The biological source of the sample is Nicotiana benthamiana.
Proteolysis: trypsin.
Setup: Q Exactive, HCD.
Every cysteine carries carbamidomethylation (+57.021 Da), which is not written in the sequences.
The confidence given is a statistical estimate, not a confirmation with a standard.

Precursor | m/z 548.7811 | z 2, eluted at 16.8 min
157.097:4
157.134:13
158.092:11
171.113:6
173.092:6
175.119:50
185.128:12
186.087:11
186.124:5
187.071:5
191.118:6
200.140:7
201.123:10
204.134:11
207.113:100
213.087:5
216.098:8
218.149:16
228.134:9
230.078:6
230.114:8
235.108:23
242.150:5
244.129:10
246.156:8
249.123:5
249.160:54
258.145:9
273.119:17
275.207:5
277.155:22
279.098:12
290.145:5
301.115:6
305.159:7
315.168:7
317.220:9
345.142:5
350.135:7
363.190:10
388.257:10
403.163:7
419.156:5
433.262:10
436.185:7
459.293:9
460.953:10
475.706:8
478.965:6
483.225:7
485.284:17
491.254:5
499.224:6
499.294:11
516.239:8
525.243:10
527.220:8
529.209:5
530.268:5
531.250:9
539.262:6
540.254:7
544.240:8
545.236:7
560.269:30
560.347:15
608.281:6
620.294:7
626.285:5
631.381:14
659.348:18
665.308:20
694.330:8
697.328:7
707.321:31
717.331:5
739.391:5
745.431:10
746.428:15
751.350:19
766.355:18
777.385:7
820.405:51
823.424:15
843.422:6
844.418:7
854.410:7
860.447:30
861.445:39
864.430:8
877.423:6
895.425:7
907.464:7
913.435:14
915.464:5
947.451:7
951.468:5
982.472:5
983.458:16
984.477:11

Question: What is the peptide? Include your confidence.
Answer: LYLSEQTDK (0.99)

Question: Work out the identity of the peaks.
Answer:
  244.129 y2-18
  249.160 a2
  277.155 b2
  363.190 y3
  483.225 y8-18(2+)
  491.254 y4
  620.294 y5
  707.321 y6
  820.405 y7
  983.458 y8

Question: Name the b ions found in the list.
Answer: b2.